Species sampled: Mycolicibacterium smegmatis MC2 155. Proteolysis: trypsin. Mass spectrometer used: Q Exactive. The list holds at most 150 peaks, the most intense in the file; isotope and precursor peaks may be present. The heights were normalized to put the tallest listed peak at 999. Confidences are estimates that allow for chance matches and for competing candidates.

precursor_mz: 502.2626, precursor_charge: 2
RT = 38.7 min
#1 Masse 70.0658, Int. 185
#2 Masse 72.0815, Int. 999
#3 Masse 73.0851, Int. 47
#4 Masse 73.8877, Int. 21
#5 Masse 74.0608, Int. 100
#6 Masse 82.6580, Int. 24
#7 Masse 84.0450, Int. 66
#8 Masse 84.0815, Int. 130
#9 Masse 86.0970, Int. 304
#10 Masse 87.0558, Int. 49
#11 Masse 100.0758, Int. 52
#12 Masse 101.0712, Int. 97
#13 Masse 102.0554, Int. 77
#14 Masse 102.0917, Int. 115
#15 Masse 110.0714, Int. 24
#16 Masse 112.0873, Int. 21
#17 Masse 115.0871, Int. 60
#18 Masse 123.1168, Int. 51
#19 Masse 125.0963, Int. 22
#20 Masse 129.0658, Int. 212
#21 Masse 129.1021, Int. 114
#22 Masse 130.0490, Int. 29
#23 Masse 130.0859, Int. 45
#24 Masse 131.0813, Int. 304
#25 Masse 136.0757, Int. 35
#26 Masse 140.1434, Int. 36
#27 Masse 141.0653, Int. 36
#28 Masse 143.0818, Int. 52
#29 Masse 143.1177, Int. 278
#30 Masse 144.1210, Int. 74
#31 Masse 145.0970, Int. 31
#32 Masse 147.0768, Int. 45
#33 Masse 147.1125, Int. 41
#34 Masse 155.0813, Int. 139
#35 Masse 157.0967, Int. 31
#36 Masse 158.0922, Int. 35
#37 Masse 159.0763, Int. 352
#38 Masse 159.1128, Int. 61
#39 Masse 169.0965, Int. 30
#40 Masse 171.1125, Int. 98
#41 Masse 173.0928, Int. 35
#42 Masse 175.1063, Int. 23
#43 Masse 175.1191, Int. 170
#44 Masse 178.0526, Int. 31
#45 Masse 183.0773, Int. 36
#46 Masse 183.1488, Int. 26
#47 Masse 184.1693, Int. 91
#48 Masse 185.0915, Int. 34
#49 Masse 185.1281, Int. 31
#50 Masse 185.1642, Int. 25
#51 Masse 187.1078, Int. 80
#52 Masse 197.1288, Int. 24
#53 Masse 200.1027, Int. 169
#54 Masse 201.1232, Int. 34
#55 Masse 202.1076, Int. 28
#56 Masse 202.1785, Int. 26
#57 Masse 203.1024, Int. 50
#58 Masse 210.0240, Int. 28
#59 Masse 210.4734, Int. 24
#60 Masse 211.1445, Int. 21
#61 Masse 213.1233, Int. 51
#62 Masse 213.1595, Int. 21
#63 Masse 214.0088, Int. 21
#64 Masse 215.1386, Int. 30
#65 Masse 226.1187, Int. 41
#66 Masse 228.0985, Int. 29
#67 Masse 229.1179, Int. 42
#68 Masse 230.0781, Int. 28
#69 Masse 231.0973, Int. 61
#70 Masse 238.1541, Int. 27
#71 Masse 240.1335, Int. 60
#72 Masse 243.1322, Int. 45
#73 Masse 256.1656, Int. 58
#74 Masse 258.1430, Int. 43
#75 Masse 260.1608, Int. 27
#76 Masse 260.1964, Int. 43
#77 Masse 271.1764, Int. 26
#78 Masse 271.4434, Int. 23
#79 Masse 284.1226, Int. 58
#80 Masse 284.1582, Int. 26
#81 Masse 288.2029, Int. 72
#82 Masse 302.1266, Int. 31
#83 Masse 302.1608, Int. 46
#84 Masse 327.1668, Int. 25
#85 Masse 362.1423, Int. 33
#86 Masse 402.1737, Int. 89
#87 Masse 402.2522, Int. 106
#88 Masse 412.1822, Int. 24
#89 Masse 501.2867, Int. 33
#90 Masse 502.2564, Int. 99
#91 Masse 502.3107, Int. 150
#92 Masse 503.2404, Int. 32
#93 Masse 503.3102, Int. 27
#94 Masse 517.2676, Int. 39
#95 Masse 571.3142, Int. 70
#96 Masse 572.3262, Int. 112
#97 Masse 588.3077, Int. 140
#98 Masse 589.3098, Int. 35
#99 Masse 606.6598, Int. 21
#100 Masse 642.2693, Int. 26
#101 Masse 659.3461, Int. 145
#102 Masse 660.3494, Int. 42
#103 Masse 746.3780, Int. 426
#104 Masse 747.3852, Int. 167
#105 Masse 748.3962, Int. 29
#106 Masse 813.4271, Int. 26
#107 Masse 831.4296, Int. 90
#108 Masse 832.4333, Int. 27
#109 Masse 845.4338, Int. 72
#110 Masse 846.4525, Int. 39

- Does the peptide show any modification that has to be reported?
  No modification to report.

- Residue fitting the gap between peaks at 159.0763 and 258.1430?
  The separation is 99.0667, consistent with valine (V) at residue mass 99.0684.

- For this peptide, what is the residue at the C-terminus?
  R, that is, arginine.

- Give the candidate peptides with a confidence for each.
  SAVSAADNLR
Probability: 0.99
Next best: none

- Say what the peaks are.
  V immonium at 72.0815; V immonium iso1 at 73.0851; L/I immonium at 86.0970; N immonium at 87.0558; R-NH3 immonium at 112.0873; int. AA-CO at 115.0871; a2 at 131.0813; b2-H2O at 141.0653; int. AA at 143.0818; int. AV-CO at 143.1177; int. AV-CO iso1 at 144.1210; y1-NH3 at 158.0922; b2 at 159.0763; int. VS-CO at 159.1128; int. VS-H2O at 169.0965; int. AV at 171.1125; y1 at 175.1191; int. VS at 187.1078; int. DN at 230.0781; b3-H2O at 240.1335; b3 at 258.1430; y2-NH3 at 271.1764; y2 at 288.2029; b4-H2O at 327.1668; y3 at 402.2522; y4 at 517.2676; y5 at 588.3077; y5 iso1 at 589.3098; y6 at 659.3461; y6 iso1 at 660.3494; y7 at 746.3780; y7 iso1 at 747.3852; y8 at 845.4338

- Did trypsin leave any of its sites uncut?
  None.